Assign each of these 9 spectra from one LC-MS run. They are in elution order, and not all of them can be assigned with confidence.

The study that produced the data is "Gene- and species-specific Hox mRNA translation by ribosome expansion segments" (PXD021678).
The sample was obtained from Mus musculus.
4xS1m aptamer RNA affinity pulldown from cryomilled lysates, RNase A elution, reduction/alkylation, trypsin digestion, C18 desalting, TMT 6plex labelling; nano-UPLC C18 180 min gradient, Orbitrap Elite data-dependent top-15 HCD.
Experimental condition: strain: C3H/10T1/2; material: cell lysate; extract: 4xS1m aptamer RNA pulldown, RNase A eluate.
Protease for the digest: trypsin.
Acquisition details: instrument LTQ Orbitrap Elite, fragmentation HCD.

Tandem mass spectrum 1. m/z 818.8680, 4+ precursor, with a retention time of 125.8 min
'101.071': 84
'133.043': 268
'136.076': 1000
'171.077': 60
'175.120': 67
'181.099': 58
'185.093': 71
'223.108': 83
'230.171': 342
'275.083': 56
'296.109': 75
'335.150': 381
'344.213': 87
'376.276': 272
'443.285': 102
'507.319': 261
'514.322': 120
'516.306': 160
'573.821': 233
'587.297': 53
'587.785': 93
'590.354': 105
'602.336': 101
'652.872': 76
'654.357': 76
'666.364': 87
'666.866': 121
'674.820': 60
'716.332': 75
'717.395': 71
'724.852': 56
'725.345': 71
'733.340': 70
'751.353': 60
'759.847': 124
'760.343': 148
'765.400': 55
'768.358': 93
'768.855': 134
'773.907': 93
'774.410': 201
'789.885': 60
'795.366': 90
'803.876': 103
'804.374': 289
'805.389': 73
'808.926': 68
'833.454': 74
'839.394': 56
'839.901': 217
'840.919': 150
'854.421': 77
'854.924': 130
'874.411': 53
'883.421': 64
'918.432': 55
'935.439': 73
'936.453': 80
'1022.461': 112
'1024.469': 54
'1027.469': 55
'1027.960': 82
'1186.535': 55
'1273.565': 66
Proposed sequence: (+229.16)-FERQ(+0.98)HMDSSTSAASSSNYC(+57.02)NQM(+15.99)MK(+229.16)
How sure: 80%
Close rivals: another sequence or form, 20%
Explained peaks:
376.276 → y1
507.319 → y2
654.357 → y3
587.785 → b7²⁺
674.820 → b9²⁺
725.345 → b10²⁺
768.855 → b11²⁺
804.374 → b12²⁺
839.901 → b13²⁺
883.421 → b14²⁺
1027.469 → b17²⁺
765.400 → y4-NH3
774.410 → b4-NH3
716.332 → b10-H2O²⁺
759.847 → b11-H2O²⁺
760.343 → b11-NH3²⁺
795.366 → b12-H2O²⁺
874.411 → b14-H2O²⁺
918.432 → b15-NH3²⁺
275.083 → C(+57.02)N internal
101.071 → Imm-Q
133.043 → Imm-C(cam)
136.076 → Imm-Y
230.171 → whole tag

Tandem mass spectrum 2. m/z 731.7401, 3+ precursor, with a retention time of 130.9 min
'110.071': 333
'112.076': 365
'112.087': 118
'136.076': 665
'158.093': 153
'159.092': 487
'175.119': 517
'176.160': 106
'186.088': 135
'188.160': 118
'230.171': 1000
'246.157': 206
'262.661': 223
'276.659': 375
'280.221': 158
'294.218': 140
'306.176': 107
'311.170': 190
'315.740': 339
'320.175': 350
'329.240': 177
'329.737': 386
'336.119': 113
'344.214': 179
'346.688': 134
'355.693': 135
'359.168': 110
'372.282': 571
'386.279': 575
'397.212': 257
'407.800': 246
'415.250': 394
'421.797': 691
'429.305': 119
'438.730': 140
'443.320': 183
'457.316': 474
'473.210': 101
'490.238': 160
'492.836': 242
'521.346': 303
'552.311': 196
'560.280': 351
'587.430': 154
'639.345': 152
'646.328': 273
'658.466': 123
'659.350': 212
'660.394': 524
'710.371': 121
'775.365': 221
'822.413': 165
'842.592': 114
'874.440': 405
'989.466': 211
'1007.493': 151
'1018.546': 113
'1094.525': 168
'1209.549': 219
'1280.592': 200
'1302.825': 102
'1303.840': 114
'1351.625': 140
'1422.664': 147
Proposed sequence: (+229.16)-K(+229.16)ALAAGGYDVEK(+42.01)NNSR
How sure: 35%
Close rivals: another sequence or form, 65%
Explained peaks:
175.119 → y1
490.238 → y4
1280.592 → y11
1351.625 → y12
1422.664 → y13
587.430 → b1
294.218 → b1²⁺
658.466 → b2
329.737 → b2²⁺
386.279 → b3²⁺
842.592 → b4
421.797 → b4²⁺
457.316 → b5²⁺
158.093 → y1-NH3
359.168 → y3-NH3
473.210 → y4-NH3
186.088 → AGG internal
336.119 → GYD internal
112.087 → Imm-R-NH3
136.076 → Imm-Y
230.171 → whole tag

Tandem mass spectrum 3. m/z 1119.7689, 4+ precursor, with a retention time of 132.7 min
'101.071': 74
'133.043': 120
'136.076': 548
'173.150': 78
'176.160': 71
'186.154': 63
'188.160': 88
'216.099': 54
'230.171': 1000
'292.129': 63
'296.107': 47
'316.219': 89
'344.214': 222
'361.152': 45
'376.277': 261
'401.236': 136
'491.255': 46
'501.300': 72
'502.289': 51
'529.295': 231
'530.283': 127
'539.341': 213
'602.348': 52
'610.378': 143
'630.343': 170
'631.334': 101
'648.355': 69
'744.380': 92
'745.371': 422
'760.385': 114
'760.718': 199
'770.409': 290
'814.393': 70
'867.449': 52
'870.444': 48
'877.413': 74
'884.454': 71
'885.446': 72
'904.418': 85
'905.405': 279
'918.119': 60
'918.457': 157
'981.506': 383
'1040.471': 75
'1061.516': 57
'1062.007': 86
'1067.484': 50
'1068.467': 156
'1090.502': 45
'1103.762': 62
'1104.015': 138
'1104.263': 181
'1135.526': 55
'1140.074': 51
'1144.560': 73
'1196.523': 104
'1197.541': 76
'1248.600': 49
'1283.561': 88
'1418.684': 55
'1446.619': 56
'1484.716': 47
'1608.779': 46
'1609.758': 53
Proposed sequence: (+229.16)-NGQTN(+0.98)C(+57.02)YQSYSTM(+15.99)SITDC(+57.02)RETGSSK(+229.16)YPNC(+57.02)AYK(+229.16)
How sure: 95%
Close rivals: none
Formula: C178[13C]12H294N47[15N]3O66S4; Error: +1.8 ppm; Protein match: Ribonuclease pancreatic (RNASE1, P61823)
Explained peaks:
376.277 → y1
539.341 → y2
610.378 → y3
770.409 → y4
884.454 → y5
981.506 → y6
491.255 → y6²⁺
1144.560 → y7
1140.074 → y15²⁺
760.385 → y15³⁺
344.214 → b1
401.236 → b2
529.295 → b3
630.343 → b4
745.371 → b5
905.405 → b6
1068.467 → b7
1196.523 → b8
1283.561 → b9
1446.619 → b10
316.219 → a1
501.300 → a3
602.348 → a4
1040.471 → a7
216.099 → QS internal
292.129 → YQ internal
101.071 → Imm-Q
133.043 → Imm-C(cam)
136.076 → Imm-Y
230.171 → whole tag
760.718 → y15³⁺ isotope

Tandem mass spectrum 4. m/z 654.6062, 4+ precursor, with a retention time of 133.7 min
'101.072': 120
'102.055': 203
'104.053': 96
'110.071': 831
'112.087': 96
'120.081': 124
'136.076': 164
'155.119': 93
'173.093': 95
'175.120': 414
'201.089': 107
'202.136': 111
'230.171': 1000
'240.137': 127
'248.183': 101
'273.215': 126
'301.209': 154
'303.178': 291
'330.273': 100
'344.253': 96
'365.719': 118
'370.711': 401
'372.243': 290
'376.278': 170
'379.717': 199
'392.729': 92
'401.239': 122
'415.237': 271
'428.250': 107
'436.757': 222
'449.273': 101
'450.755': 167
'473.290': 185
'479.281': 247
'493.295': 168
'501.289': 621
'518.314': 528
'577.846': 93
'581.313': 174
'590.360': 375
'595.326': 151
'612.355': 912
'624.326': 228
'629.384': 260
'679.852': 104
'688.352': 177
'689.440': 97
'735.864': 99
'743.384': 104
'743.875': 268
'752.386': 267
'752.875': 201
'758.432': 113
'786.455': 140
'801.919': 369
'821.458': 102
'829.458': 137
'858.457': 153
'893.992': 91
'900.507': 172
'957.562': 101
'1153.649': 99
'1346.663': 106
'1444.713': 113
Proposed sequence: AAEK(+229.16)EAALVQQEEEK(+229.16)AEQR
How sure: 99%
Close rivals: none
Formula: C105[13C]8H189N29[15N]2O39; Error: -0.4 ppm; Protein match: Spliceosome associated factor 3, U4/U6 recycling protein (Sart3, Q9JLI8)
Explained peaks:
175.120 → y1
303.178 → y2
624.326 → y8²⁺
688.352 → y9²⁺
752.386 → y10²⁺
801.919 → y11²⁺
858.457 → y12²⁺
893.992 → y13²⁺
629.384 → b4
758.432 → b5
379.717 → b5²⁺
829.458 → b6
415.237 → b6²⁺
900.507 → b7
450.755 → b7²⁺
679.852 → y9-NH3²⁺
743.384 → y10-H2O²⁺
743.875 → y10-NH3²⁺
612.355 → b4-NH3
370.711 → b5-H2O²⁺
101.072 → Imm-Q
102.055 → Imm-E
112.087 → Imm-R-NH3
230.171 → whole tag

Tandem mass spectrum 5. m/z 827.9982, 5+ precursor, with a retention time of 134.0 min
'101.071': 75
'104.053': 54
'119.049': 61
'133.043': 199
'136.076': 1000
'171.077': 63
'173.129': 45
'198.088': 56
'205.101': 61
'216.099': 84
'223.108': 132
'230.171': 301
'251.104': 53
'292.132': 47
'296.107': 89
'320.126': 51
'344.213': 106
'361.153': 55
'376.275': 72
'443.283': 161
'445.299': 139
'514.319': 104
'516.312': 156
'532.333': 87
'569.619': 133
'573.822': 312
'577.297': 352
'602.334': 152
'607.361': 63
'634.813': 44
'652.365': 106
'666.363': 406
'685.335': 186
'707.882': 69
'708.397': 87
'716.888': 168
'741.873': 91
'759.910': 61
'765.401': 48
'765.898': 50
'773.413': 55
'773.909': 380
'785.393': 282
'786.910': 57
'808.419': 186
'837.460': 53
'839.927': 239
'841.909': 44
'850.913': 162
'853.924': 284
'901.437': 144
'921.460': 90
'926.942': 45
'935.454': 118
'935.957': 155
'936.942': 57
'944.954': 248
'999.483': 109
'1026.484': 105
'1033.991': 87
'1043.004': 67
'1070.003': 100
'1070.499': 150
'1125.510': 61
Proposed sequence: (+229.16)-NVAC(+57.02)K(+229.16)N(+0.98)GQTNC(+57.02)YQSYSTMSITDC(+57.02)RETGSSK(+229.16)
How sure: 99%
Close rivals: none
Formula: C160[13C]12H278N45[15N]3O61S4; Error: +5.4 ppm; Protein match: Ribonuclease pancreatic (RNASE1, P61823)
Explained peaks:
376.275 → y1
607.361 → y4
837.460 → y6
577.297 → y8²⁺
634.813 → y9²⁺
685.335 → y10²⁺
741.873 → y11²⁺
785.393 → y12²⁺
850.913 → y13²⁺
901.437 → y14²⁺
944.954 → y15²⁺
1026.484 → y16²⁺
1070.003 → y17²⁺
344.213 → b1
443.283 → b2
514.319 → b3
516.312 → b5²⁺
573.822 → b6²⁺
602.334 → b7²⁺
666.363 → b8²⁺
716.888 → b9²⁺
773.909 → b10²⁺
853.924 → b11²⁺
935.454 → b12²⁺
999.483 → b13²⁺
1043.004 → b14²⁺
445.299 → y2-H2O
532.333 → y3-H2O
841.909 → y13-H2O²⁺
935.957 → y15-H2O²⁺
1125.510 → y18-NH3²⁺
707.882 → b9-H2O²⁺
765.401 → b10-NH3²⁺
926.942 → b12-NH3²⁺
1033.991 → b14-H2O²⁺
198.088 → TN-H2O internal
216.099 → TN internal
223.108 → SY-CO internal
251.104 → SY internal
292.132 → YQ internal
320.126 → STM internal
101.071 → Imm-Q
104.053 → Imm-M
133.043 → Imm-C(cam)
136.076 → Imm-Y
230.171 → whole tag
765.898 → b10-NH3²⁺ isotope
1070.499 → y17²⁺ isotope

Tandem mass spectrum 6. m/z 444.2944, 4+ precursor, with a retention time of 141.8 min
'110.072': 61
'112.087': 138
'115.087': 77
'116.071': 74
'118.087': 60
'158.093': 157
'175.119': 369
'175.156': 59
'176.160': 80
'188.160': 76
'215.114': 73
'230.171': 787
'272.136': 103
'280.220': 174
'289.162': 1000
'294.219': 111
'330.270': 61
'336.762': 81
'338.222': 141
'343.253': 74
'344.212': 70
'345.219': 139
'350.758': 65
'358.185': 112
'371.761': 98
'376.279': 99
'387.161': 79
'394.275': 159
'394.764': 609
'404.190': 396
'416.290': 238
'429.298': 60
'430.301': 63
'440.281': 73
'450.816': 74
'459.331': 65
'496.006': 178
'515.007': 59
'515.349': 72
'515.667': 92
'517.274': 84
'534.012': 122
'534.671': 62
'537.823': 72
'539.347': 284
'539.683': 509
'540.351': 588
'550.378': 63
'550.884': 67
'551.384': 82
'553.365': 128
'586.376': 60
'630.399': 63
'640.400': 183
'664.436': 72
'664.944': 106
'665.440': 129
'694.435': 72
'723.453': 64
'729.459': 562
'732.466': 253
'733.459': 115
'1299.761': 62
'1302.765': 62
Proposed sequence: (+229.16)-K(+229.16)LSLK(+229.16)LN(+0.98)GGR
How sure: 99%
Close rivals: none
Formula: C71[13C]12H147N18[15N]3O20; Error: +2.3 ppm; Protein match: Small nuclear ribonucleoprotein G (Snrpg, P62309)
Explained peaks:
175.119 → y1
289.162 → y3
404.190 → y4
517.274 → y5
537.823 → y8²⁺
294.219 → b1²⁺
350.758 → b2²⁺
394.275 → b3²⁺
450.816 → b4²⁺
496.006 → b7³⁺
515.007 → b8³⁺
534.012 → b9³⁺
158.093 → y1-NH3
215.114 → y2-NH3
272.136 → y3-NH3
387.161 → y4-NH3
586.376 → K(+229.16)LN(+0.98) internal
112.087 → Imm-R-NH3
230.171 → whole tag

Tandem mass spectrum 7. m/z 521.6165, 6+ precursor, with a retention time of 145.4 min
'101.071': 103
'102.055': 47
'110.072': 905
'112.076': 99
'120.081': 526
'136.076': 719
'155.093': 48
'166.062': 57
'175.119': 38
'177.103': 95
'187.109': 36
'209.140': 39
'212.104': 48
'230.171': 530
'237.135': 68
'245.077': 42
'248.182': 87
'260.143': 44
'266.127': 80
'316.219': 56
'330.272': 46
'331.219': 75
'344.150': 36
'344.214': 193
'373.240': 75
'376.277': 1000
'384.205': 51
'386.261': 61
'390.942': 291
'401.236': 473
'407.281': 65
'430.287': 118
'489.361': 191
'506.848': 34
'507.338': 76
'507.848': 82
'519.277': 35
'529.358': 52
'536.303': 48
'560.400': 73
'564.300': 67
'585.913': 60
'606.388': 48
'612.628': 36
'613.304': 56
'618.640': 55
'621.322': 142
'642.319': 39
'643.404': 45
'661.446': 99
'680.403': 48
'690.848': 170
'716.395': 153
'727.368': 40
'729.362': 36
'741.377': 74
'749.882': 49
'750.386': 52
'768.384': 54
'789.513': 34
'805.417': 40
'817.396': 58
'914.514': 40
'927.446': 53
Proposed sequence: NGYGFINRNDTK(+229.16)EDVFVHQTAIK(+229.16)
How sure: 90%
Close rivals: none
Formula: C134[13C]8H220N36[15N]2O41; Error: +1.5 ppm
Explained peaks:
376.277 → y1
489.361 → y2
560.400 → y3
661.446 → y4
789.513 → y5
805.417 → b12²⁺
927.446 → b14²⁺
618.640 → b14³⁺
209.140 → VH-CO internal
237.135 → VH internal
245.077 → ED internal
266.127 → HQ internal
384.205 → FVH internal
101.071 → Imm-Q
102.055 → Imm-E
110.072 → Imm-H
120.081 → Imm-F
136.076 → Imm-Y
230.171 → whole tag

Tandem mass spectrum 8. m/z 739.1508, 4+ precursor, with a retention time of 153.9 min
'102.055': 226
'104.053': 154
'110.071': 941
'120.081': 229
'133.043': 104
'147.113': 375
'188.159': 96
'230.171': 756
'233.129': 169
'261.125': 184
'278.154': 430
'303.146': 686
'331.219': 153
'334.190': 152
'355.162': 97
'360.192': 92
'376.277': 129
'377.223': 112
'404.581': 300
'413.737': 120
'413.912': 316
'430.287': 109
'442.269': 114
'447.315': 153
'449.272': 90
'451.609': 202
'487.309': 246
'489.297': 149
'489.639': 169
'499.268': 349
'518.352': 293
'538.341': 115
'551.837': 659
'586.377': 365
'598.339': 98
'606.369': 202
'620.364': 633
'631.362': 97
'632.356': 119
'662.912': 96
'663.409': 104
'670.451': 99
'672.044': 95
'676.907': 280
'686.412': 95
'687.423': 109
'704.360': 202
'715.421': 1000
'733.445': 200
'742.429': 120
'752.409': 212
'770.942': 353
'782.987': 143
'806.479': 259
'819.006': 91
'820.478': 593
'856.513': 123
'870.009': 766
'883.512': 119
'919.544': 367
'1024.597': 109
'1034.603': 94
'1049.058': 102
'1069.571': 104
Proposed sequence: (+229.16)-TTQANK(+229.16)HIIVAC(+57.02)EGNPYVPVHF
How sure: 90%
Close rivals: none
Formula: C128[13C]8H211N33[15N]2O36S; Error: +1.9 ppm; Protein match: Ribonuclease pancreatic (RNASE1, P61823)
Explained peaks:
303.146 → y2
499.268 → y4
598.339 → y5
331.219 → b1
631.362 → b4
551.837 → b6²⁺
620.364 → b7²⁺
413.912 → b7³⁺
676.907 → b8²⁺
451.609 → b8³⁺
733.445 → b9²⁺
489.297 → b9³⁺
782.987 → b10²⁺
334.190 → PVH internal
360.192 → PYV internal
102.055 → Imm-E
110.071 → Imm-H
120.081 → Imm-F
133.043 → Imm-C(cam)
230.171 → whole tag

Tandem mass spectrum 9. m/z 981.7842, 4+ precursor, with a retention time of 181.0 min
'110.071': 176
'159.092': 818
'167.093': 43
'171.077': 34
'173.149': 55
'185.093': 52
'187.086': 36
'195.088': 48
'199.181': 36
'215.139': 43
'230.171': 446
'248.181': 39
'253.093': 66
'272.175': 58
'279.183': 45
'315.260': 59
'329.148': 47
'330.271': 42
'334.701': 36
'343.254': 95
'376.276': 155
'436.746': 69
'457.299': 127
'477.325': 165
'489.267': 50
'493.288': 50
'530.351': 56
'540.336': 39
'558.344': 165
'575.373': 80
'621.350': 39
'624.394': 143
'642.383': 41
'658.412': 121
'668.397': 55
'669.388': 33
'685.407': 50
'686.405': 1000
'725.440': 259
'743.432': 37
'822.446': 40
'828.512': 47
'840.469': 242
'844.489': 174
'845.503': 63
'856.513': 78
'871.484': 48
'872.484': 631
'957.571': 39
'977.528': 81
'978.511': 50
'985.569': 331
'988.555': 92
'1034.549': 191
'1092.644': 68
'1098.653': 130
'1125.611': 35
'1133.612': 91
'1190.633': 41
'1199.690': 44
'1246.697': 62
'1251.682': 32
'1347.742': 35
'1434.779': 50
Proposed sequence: (+229.16)-INTQWLLTSGTTEANAW(+15.99)K(+229.16)STLVGHDTFTK(+229.16)
How sure: 65%
Close rivals: another sequence or form, 35%
Explained peaks:
376.276 → y1
477.325 → y2
624.394 → y3
725.440 → y4
840.469 → y5
977.528 → y6
489.267 → y6²⁺
1034.549 → y7
1133.612 → y8
1246.697 → y9
1347.742 → y10
1434.779 → y11
1125.611 → y16²⁺
343.254 → b1
457.299 → b2
558.344 → b3
686.405 → b4
872.484 → b5
985.569 → b6
1098.653 → b7
1199.690 → b8
988.555 → y13-H2O²⁺
540.336 → b3-H2O
668.397 → b4-H2O
315.260 → a1
530.351 → a3
658.412 → a4
844.489 → a5
957.571 → a6
167.093 → GH-CO internal
195.088 → GH internal
215.139 → LT internal
253.093 → HD internal
110.071 → Imm-H
159.092 → Imm-W
230.171 → whole tag